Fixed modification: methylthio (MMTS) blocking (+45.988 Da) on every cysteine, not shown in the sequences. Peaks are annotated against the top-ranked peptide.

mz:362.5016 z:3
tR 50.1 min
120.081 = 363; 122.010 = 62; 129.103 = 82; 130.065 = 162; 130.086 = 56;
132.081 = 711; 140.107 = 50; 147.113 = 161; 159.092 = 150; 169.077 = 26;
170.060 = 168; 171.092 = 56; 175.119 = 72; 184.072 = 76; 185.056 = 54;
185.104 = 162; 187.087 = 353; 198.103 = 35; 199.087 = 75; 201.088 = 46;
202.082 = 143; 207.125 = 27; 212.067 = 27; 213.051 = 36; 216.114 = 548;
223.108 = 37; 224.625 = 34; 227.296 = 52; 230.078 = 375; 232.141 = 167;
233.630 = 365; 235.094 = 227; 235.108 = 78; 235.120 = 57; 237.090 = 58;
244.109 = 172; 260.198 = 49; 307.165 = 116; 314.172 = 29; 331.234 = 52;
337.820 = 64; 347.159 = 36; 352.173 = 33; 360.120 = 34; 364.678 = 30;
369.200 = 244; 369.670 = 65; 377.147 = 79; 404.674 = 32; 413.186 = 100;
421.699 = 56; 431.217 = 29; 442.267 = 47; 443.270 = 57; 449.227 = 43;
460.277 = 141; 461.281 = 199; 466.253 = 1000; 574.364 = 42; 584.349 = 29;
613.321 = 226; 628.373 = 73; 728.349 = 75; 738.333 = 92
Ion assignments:
* 175.119 = y1
* 232.141 = y2
* 369.200 = y3
* 185.104 = y3++
* 466.253 = y4
* 233.630 = y4++
* 613.321 = y5
* 307.165 = y5++
* 728.349 = y6
* 364.678 = y6++
* 421.699 = y7++
* 244.109 = b2
* 352.173 = y3-NH3
* 449.227 = y4-NH3
* 413.186 = y7-NH3++
* 216.114 = a2
* 202.082 = ND-CO internal
* 207.125 = PH-CO internal
* 230.078 = ND internal
* 235.120 = PH internal
* 377.147 = NDF internal
* 120.081 = imm. F
* 159.092 = imm. W
Peptide call: GWNDFPHGR [99%]
Chemical formula: C49H64N16O13
Backbone bonds with an ion: 7 of 8
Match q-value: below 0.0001
Residues the ladder does not order: G1-W2

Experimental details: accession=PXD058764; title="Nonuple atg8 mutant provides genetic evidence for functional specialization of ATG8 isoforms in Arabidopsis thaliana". Source organism: Arabidopsis thaliana. Sample conditions: strain: Col-0; material: seedlings, 7-day-old; extract: streptavidin pull-down of biotinylated proteins, on-bead trypsin digest. Digest: trypsin. Setup: Orbitrap Exploris 480, HCD.